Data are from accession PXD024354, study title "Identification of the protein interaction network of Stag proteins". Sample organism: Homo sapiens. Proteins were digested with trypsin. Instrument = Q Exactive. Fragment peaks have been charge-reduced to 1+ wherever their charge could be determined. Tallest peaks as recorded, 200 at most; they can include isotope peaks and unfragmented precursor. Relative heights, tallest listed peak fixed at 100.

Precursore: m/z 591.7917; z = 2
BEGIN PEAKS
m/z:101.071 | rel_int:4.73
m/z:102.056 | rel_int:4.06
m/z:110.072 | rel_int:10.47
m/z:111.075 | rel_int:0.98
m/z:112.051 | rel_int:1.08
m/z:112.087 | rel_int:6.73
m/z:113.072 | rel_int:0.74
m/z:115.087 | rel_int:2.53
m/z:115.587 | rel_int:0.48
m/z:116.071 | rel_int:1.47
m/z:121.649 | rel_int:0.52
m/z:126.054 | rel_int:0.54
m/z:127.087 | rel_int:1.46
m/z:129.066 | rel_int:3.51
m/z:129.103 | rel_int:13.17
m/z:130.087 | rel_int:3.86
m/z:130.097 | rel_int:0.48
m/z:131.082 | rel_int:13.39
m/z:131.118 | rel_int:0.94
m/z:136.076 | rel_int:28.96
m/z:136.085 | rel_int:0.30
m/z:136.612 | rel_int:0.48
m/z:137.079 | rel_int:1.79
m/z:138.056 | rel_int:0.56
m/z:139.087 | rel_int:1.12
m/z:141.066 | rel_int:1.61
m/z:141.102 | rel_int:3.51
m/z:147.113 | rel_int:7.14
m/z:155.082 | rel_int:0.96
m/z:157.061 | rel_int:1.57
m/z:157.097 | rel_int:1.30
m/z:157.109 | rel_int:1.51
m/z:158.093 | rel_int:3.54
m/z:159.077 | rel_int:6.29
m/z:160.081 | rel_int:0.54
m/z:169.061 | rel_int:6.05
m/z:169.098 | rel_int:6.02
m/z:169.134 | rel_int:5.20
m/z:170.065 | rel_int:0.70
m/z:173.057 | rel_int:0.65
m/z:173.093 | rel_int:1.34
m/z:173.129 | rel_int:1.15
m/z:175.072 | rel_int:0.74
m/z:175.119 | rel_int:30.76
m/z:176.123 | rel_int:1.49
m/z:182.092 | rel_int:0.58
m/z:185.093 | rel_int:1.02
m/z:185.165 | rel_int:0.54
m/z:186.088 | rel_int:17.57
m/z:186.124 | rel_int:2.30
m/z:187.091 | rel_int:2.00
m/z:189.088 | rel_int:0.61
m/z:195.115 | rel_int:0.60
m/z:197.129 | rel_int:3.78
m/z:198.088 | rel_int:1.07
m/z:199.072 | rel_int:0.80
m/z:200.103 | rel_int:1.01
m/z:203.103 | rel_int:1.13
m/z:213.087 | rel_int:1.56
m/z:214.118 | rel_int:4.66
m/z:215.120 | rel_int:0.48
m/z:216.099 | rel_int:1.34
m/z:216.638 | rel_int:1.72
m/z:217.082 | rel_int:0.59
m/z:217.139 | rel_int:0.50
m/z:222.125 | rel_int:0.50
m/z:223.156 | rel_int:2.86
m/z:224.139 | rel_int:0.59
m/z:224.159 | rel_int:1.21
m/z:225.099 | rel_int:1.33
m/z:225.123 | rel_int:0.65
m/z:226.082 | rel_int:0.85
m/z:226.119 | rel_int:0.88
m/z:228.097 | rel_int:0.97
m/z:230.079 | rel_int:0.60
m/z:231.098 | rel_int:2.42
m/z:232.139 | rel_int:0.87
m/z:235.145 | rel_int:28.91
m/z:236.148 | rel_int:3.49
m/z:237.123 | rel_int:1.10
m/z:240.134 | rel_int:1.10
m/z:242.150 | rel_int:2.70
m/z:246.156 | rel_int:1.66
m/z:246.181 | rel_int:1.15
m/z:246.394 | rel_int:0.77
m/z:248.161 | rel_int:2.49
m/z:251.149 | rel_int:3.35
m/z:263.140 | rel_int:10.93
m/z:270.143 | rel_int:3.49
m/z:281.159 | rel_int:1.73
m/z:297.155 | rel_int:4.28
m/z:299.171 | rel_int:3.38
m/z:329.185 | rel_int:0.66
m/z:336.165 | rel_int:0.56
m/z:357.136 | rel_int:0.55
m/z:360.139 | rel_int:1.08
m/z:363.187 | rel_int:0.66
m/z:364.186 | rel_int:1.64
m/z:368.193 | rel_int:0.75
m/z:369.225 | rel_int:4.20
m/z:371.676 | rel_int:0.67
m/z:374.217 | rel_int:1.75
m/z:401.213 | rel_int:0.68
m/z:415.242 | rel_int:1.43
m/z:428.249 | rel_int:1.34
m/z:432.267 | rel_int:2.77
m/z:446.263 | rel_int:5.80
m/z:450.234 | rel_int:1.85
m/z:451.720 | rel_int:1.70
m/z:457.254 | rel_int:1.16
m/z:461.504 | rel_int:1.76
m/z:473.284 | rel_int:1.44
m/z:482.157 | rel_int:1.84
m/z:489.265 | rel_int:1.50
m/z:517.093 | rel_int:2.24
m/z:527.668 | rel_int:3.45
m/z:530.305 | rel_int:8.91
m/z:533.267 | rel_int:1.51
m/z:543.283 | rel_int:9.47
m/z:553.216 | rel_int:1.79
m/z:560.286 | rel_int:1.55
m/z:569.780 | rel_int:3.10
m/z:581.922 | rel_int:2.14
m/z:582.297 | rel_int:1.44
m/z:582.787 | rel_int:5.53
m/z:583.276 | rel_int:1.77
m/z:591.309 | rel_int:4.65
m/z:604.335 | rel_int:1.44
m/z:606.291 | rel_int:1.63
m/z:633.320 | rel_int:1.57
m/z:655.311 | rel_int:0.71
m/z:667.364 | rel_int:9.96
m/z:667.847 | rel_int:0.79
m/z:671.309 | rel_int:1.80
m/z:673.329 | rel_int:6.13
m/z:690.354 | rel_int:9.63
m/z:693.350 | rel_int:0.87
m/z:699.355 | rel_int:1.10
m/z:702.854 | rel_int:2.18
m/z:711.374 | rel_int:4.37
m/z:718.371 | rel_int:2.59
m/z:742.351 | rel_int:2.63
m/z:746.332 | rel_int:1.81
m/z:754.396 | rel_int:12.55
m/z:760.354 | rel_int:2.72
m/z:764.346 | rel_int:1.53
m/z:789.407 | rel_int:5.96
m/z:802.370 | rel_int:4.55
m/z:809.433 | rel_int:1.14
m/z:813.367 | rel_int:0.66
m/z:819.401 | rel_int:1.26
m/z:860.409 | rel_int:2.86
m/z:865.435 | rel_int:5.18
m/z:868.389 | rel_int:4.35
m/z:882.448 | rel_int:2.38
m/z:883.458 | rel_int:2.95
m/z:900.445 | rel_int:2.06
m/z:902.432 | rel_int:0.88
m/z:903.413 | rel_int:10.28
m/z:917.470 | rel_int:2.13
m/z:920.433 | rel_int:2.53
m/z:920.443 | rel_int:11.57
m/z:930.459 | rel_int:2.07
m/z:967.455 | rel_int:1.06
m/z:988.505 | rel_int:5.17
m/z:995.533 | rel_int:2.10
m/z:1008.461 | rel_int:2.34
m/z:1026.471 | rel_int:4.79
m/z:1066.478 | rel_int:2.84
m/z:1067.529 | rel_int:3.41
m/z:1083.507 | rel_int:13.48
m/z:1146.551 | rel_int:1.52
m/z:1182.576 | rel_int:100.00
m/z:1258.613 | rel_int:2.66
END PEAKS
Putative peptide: VYTEEETRR (prob. 99%)
Mods: none | Molecular formula: C49H79N15O19 | Precursor mass error: +1.0 ppm | Share of listed intensity explained: 45% | Backbone bonds with an ion: 7 of 8 | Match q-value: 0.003 | Taxon: Homo sapiens | Measured neutral mass: 1181.569 Da | Termini: one end was not made by the enzyme | Order not shown by the fragments: T7-R8
Peak annotations: 1182.576 is prec, 175.119 is y1, 136.076 is immonium Y, 235.145 is a2, 1083.507 is y8, 920.443 is y7, 263.140 is b2, 903.413 is y7-NH3, 690.354 is y5, 112.087 is immonium R-NH3, 673.329 is y5-NH3, 582.787 is prec-H2O++, 802.370 is y6-NH3, 102.056 is immonium E, 158.093 is y1-NH3, 236.148 is a2 isotope, 1066.478 is y8-NH3, 432.267 is y3, 1008.461 is b8, 137.079 is immonium Y isotope, 583.276 is prec-NH3++, 281.159 is y4++, 451.720 is y7-H2O++, 364.186 is b3, 157.109 is y1-H2O, 176.123 is y1 isotope, 415.242 is y3-NH3, 819.401 is y6, 360.139 is int. TEE, 902.432 is y7-H2O